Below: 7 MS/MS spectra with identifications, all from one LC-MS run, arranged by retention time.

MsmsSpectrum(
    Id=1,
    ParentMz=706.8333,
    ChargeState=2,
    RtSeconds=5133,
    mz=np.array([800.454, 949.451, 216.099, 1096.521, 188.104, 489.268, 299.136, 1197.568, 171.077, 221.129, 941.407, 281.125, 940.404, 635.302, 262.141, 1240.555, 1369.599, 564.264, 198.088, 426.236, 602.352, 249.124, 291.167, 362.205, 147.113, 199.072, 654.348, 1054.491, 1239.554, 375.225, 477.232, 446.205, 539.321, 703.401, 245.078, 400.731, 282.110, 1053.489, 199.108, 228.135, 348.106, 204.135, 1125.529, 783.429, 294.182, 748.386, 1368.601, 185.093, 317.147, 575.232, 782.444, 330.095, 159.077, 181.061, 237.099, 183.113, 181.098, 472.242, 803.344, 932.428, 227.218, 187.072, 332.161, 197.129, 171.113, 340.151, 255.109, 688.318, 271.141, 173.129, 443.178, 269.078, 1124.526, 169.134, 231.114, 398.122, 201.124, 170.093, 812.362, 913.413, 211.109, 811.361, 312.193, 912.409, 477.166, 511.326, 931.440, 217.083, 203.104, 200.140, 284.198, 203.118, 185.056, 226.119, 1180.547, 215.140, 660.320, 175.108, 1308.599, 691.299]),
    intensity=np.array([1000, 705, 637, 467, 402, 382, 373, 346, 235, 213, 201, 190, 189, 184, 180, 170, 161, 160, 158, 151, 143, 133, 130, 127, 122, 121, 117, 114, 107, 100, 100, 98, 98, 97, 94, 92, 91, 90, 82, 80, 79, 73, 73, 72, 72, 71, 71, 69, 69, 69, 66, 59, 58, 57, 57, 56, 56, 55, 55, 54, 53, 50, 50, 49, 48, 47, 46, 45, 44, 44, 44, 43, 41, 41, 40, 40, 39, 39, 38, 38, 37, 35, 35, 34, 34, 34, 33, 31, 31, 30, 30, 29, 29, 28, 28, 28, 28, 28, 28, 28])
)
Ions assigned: 147.113 (y_1); 262.141 (y_2); 375.225 (y_3); 489.268 (y_4); 602.352 (y_5); 703.401 (y_6); 800.454 (y_7); 400.731 (y_7(2+)); 949.451 (y_8); 1096.521 (y_9); 1197.568 (y_10); 216.099 (b_2); 317.147 (b_3); 472.242 (y_4-NH3); 782.444 (y_7-H2O); 783.429 (y_7-NH3); 931.440 (y_8-H2O); 932.428 (y_8-NH3); 1180.547 (y_10-NH3); 198.088 (b_2-H2O); 199.072 (b_2-NH3); 299.136 (b_3-H2O); 446.205 (b_4-H2O); 188.104 (a_2); 171.113 (internal-PT-CO); 175.108 (internal-TT-CO); 181.098 (internal-PT-H2O); 185.093 (internal-TT-H2O); 197.129 (internal-TI-H2O); 199.108 (internal-PT); 200.140 (internal-IN-CO); 203.104 (internal-TT); 215.140 (internal-TI); 221.129 (internal-TF-CO); 228.135 (internal-IN); 231.114 (internal-TF-H2O); 249.124 (internal-TF); 294.182 (internal-PTI-H2O); 312.193 (internal-PTI); 330.095 (internal-C[+45.9877]PT-H2O); 348.106 (internal-C[+45.9877]PT); 398.122 (internal-TFC[+45.9877]); 426.236 (internal-PTIN); 539.321 (internal-PTINL); 654.348 (internal-PTINLD)
Suggested sequence: NTTFC[+45.9877]PTINLDK
ID confidence: high
Taxon: Danio rerio

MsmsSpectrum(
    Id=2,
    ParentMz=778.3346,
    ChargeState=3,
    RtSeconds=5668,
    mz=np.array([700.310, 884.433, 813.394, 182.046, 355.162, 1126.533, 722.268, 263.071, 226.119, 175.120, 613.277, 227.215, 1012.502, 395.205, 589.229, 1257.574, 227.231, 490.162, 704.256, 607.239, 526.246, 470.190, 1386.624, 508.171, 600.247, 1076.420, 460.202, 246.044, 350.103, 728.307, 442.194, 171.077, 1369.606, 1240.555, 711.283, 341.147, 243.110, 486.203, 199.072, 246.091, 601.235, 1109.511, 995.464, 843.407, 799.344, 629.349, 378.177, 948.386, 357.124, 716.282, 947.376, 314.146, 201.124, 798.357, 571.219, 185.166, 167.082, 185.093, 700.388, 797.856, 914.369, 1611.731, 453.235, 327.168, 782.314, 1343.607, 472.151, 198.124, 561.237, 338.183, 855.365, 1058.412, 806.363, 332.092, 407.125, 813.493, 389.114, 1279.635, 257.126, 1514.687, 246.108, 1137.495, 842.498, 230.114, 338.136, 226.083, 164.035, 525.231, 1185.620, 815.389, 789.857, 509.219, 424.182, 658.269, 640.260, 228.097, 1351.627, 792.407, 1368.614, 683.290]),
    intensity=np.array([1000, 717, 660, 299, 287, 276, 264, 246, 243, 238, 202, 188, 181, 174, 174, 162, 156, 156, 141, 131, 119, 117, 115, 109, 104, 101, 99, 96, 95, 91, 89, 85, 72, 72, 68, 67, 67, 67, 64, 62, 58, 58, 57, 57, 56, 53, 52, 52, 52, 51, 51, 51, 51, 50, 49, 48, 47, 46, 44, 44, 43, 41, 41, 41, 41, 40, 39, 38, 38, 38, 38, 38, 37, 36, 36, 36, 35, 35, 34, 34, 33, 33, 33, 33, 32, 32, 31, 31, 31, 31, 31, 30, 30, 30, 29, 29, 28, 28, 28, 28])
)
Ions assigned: 175.120 (y_1); 338.183 (y_2); 395.205 (y_3); 526.246 (y_4); 613.277 (y_5); 700.310 (y_6); 813.394 (y_7); 884.433 (y_8); 1126.533 (y_10); 1257.574 (y_11); 1386.624 (y_12); 1514.687 (y_13); 1611.731 (y_14); 806.363 (y_14(2+)); 263.071 (b_2); 350.103 (b_3); 407.125 (b_4); 508.171 (b_5); 607.239 (b_6); 722.268 (b_7); 947.376 (b_9); 1076.420 (b_10); 378.177 (y_3-NH3); 509.219 (y_4-NH3); 683.290 (y_6-NH3); 995.464 (y_9-NH3); 1109.511 (y_10-NH3); 1240.555 (y_11-NH3); 1368.614 (y_12-H2O); 797.856 (y_14-NH3(2+)); 855.365 (y_15-NH3(2+)); 199.072 (b_2-CH4SO); 332.092 (b_3-H2O); 389.114 (b_4-H2O); 490.162 (b_5-H2O); 589.229 (b_6-H2O); 658.269 (b_7-CH4SO); 704.256 (b_7-H2O); 1058.412 (b_10-H2O); 198.124 (internal-PQ-CO); 201.124 (internal-TV); 226.119 (internal-PQ); 228.097 (internal-SGT-H2O); 243.110 (internal-NQ); 246.091 (internal-MN); 246.108 (internal-SGT); 314.146 (internal-NQA); 341.147 (internal-DPQ); 355.162 (internal-PQE); 470.190 (internal-DPQE); 486.203 (internal-PQEM); 600.247 (internal-PQEMN); 728.307 (internal-PQEMNQ); 798.357 (y_14-NH3(2+) isotope); 948.386 (b_9 isotope)
Suggested sequence: DM[Oxidation]SGTVDPQEMNQAISSMGYR
ID confidence: very high
Explained intensity: 73%
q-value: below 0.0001
Taxon: Danio rerio
Order not fixed by the main ion series: D1-M2, N12-Q13

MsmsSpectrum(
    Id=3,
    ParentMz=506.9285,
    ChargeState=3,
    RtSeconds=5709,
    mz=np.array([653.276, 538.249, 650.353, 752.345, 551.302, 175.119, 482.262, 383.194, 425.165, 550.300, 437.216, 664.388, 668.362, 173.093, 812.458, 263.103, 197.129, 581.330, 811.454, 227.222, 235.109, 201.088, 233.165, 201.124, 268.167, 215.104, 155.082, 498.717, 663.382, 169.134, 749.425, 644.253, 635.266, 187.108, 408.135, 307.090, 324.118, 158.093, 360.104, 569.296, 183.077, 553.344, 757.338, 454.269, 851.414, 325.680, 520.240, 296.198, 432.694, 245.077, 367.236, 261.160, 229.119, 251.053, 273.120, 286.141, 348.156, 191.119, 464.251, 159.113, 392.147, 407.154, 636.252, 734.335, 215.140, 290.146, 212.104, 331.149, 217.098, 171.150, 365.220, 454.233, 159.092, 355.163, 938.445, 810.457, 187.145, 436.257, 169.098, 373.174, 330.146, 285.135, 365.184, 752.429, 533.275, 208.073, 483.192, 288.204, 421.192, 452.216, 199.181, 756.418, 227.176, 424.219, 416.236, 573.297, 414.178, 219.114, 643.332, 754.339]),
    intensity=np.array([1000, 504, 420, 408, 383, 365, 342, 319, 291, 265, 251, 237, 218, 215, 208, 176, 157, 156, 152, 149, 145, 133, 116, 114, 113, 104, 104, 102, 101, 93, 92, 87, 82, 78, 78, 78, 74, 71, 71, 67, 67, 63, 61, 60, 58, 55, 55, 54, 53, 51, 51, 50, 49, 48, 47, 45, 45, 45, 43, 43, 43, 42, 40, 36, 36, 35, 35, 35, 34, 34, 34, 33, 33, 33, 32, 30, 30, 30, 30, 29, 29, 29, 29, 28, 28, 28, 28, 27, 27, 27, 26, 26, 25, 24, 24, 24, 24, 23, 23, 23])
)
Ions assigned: 175.119 (y_1); 324.118 (y_2); 425.165 (y_3); 538.249 (y_4); 653.276 (y_5); 752.345 (y_6); 851.414 (y_7); 938.445 (y_8); 197.129 (b_2); 296.198 (b_3); 367.236 (b_4); 482.262 (b_5); 581.330 (b_6); 668.362 (b_7); 158.093 (y_1-NH3); 307.090 (y_2-NH3); 407.154 (y_3-H2O); 408.135 (y_3-NH3); 520.240 (y_4-H2O); 635.266 (y_5-H2O); 636.252 (y_5-NH3); 734.335 (y_6-H2O); 464.251 (b_5-H2O); 650.353 (b_7-H2O); 749.425 (b_8-H2O); 169.134 (a_2); 454.269 (a_5); 159.113 (internal-VS-CO); 169.098 (internal-VS-H2O); 187.108 (internal-VS); 187.145 (internal-LT-CO); 201.124 (internal-DL-CO); 215.104 (internal-DV); 215.140 (internal-LT); 229.119 (internal-DL); 251.053 (internal-TC[+45.9877]); 268.167 (internal-PVA); 286.141 (internal-VAD); 373.174 (internal-ADVS); 383.194 (internal-PVAD); 569.296 (internal-PVADVS)
Suggested sequence: VPVADVSVVDLTC[+45.9877]R
ID confidence: high
Taxon: Danio rerio
Likely co-fragmented peptide: EAFLLFDR/2 at m/z 505.77, with 201.088 (b_2); 290.146 (y_2); 348.156 (b_3); 437.216 (y_3); 550.300 (y_4); 663.382 (y_5); 810.457 (y_6)

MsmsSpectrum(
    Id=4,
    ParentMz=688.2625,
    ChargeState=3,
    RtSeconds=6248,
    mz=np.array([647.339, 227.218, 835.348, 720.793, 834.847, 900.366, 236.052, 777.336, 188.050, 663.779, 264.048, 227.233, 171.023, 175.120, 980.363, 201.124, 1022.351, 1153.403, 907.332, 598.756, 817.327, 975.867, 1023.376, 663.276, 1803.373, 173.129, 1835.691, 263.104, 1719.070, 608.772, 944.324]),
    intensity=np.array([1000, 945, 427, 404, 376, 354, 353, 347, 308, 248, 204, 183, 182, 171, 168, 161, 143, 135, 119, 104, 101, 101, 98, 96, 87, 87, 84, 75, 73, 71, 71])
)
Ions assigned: 175.120 (y_1); 647.339 (y_5); 598.756 (y_9(2+)); 663.276 (y_10(2+)); 720.793 (y_11(2+)); 777.336 (y_12(2+)); 834.847 (y_13(2+)); 900.366 (y_14(2+)); 264.048 (b_2); 236.052 (a_2); 835.348 (y_13(2+) isotope)
Suggested sequence: NC[+45.9877]MDIDEC[+45.9877]ERDPLLC[+45.9877]R
ID confidence: high

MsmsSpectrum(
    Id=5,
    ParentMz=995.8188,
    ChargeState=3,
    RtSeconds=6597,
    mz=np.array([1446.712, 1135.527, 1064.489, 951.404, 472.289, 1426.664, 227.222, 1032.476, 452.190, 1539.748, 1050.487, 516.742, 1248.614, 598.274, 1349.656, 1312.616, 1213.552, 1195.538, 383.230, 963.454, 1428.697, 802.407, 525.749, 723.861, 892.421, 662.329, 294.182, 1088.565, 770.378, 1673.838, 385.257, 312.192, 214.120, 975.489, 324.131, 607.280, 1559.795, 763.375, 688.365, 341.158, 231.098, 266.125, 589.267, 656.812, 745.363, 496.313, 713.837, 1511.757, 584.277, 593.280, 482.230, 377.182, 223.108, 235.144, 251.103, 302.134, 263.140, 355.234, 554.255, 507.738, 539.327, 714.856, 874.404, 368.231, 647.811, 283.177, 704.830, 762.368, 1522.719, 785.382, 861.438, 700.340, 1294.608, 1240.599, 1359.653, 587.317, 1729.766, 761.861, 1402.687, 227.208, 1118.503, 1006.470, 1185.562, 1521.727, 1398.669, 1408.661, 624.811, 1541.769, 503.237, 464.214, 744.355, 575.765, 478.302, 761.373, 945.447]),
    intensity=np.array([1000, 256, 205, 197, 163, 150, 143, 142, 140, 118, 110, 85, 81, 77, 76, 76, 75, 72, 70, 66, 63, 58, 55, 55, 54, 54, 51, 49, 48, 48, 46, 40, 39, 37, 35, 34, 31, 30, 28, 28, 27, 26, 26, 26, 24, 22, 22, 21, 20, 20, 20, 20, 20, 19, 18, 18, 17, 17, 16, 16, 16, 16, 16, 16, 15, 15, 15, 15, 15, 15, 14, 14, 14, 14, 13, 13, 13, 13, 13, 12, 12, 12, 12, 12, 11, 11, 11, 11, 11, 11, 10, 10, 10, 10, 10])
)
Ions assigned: 385.257 (y_3); 472.289 (y_4); 587.317 (y_5); 688.365 (y_6); 802.407 (y_7); 951.404 (y_8); 1064.489 (y_9); 1135.527 (y_10); 1248.614 (y_11); 624.811 (y_11(2+)); 1349.656 (y_12); 1446.712 (y_13); 723.861 (y_13(2+)); 1559.795 (y_14); 1673.838 (y_15); 324.131 (b_3); 452.190 (b_4); 662.329 (b_6); 763.375 (b_7); 892.421 (b_8); 963.454 (b_9); 482.230 (b_9(2+)); 1050.487 (b_10); 525.749 (b_10(2+)); 1213.552 (b_11); 607.280 (b_11(2+)); 1312.616 (b_12); 656.812 (b_12(2+)); 1426.664 (b_13); 713.837 (b_13(2+)); 1539.748 (b_14); 770.378 (b_14(2+)); 368.231 (y_3-NH3); 785.382 (y_7-NH3); 1118.503 (y_10-NH3); 1428.697 (y_13-H2O); 714.856 (y_13-H2O(2+)); 745.363 (b_7-H2O); 874.404 (b_8-H2O); 945.447 (b_9-H2O); 1032.476 (b_10-H2O); 516.742 (b_10-H2O(2+)); 1195.538 (b_11-H2O); 598.274 (b_11-H2O(2+)); 1294.608 (b_12-H2O); 647.811 (b_12-H2O(2+)); 1408.661 (b_13-H2O); 704.830 (b_13-H2O(2+)); 1521.727 (b_14-H2O); 1522.719 (b_14-NH3); 761.373 (b_14-H2O(2+)); 761.861 (b_14-NH3(2+)); 1185.562 (a_11); 1398.669 (a_13); 1511.757 (a_14); 214.120 (internal-VN); 223.108 (internal-SY-CO); 231.098 (internal-TE); 235.144 (internal-YV-CO); 251.103 (internal-SY); 263.140 (internal-YV); 266.125 (internal-HQ); 294.182 (internal-PLT-H2O); 302.134 (internal-TEA); 312.192 (internal-PLT); 377.182 (internal-YVN); 383.230 (internal-PTIA); 464.214 (internal-SYVN); 496.313 (internal-PTIAL); 762.368 (b_14-NH3(2+) isotope)
Suggested sequence: ADHQPLTEASYVNIPTIALC[+45.9877]NTDSPLR
ID confidence: high
Taxon: Danio rerio

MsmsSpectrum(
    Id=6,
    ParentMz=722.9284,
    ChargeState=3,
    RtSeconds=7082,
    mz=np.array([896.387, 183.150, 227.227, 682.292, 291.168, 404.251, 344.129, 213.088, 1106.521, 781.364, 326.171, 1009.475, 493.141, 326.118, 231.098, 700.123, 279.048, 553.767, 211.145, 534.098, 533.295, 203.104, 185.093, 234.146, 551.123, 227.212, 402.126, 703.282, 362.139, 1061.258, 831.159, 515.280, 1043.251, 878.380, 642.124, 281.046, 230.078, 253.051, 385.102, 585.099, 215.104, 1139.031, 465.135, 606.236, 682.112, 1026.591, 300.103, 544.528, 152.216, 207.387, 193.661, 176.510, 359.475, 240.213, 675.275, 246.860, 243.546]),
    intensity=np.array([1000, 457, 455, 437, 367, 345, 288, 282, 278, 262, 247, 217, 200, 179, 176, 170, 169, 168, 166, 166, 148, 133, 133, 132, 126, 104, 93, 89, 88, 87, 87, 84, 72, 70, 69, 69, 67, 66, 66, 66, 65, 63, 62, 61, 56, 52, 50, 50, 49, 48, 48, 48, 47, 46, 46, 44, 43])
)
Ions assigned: 234.146 (y_2); 291.168 (y_3); 404.251 (y_4); 533.295 (y_5); 682.292 (y_6); 781.364 (y_7); 896.387 (y_8); 1009.475 (y_9); 1106.521 (y_10); 553.767 (y_10(2+)); 231.098 (b_2); 362.139 (b_3); 1061.258 (b_9); 515.280 (y_5-H2O); 878.380 (y_8-H2O); 213.088 (b_2-H2O); 344.129 (b_3-H2O); 642.124 (b_5-H2O); 1043.251 (b_9-H2O); 203.104 (a_2); 183.150 (internal-PI-CO); 211.145 (internal-PI); 215.104 (internal-DV); 230.078 (internal-DN); 253.051 (internal-MC[+45.9877]-CO); 279.048 (internal-C[+45.9877]E); 281.046 (internal-MC[+45.9877]); 326.171 (internal-DPI); 402.126 (internal-GDND); 493.141 (internal-DVC[+45.9877]E); 703.282 (internal-PIDVC[+45.9877]E)
Suggested sequence: ETMC[+45.9877]C[+45.9877]GDNDPIDVC[+45.9877]EIGSK
ID confidence: high
Taxon: Danio rerio

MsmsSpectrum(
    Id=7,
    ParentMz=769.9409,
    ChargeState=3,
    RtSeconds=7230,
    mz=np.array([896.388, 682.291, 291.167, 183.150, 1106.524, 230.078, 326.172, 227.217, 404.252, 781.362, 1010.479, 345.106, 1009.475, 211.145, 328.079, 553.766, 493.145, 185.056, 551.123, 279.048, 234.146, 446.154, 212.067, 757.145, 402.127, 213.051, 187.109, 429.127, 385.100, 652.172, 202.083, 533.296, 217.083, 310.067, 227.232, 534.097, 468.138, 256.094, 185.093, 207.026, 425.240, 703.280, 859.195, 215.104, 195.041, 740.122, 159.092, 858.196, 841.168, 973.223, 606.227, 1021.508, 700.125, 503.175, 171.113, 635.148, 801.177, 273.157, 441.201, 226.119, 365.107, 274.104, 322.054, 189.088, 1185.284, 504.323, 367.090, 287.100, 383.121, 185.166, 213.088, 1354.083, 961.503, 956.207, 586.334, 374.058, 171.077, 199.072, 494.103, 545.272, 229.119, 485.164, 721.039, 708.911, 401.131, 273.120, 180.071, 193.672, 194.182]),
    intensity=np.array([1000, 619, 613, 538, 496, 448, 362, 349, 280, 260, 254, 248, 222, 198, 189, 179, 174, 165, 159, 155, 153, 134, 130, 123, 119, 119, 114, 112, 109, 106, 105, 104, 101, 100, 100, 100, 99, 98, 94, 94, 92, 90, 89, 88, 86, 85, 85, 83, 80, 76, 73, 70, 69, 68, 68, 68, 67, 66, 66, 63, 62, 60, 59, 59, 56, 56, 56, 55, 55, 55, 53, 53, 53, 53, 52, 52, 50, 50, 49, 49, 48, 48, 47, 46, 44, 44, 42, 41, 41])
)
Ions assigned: 234.146 (y_2); 291.167 (y_3); 404.252 (y_4); 533.296 (y_5); 682.291 (y_6); 781.362 (y_7); 896.388 (y_8); 1009.475 (y_9); 1106.524 (y_10); 553.766 (y_10(2+)); 230.078 (b_2); 345.106 (b_3); 446.154 (b_4); 503.175 (b_5); 652.172 (b_6); 801.177 (b_7); 858.196 (b_8); 973.223 (b_9); 273.157 (y_3-H2O); 212.067 (b_2-H2O); 213.051 (b_2-NH3); 328.079 (b_3-NH3); 429.127 (b_4-NH3); 485.164 (b_5-H2O); 635.148 (b_6-NH3); 841.168 (b_8-NH3); 202.083 (a_2); 171.113 (internal-IG); 183.150 (internal-PI-CO); 185.093 (internal-DP-CO); 187.109 (internal-DV-CO); 189.088 (internal-DT-CO); 199.072 (internal-DT-H2O); 207.026 (internal-GC[+45.9877]); 211.145 (internal-PI); 213.088 (internal-DP); 215.104 (internal-DV); 217.083 (internal-DT); 229.119 (internal-ID); 256.094 (internal-DTG-H2O); 274.104 (internal-DTG); 279.048 (internal-C[+45.9877]E); 287.100 (internal-GDN); 322.054 (internal-C[+45.9877]GD); 326.172 (internal-DPI); 402.127 (internal-GDND); 425.240 (internal-PIDV); 441.201 (internal-DPID); 493.145 (internal-DVC[+45.9877]E); 703.280 (internal-PIDVC[+45.9877]E); 859.195 (b_8 isotope); 1010.479 (y_9 isotope)
Suggested sequence: DNDTGC[+45.9877]C[+45.9877]GDNDPIDVC[+45.9877]EIGSK
ID confidence: high
Taxon: Danio rerio

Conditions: Organism of origin: Danio rerio. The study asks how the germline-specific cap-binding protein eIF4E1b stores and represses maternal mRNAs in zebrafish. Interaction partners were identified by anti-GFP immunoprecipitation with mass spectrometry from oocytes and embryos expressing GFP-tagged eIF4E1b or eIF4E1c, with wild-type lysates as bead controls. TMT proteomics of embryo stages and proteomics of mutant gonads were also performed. Anti-GFP agarose immunoprecipitation from oocyte or embryo lysates, on-bead tryptic digestion; nanoLC (PepMap C18, 120 min gradient) on Orbitrap Exploris 480 or Orbitrap Eclipse with FAIMS, data-dependent acquisition. Protease: trypsin. Note that fragmentation was by HCD.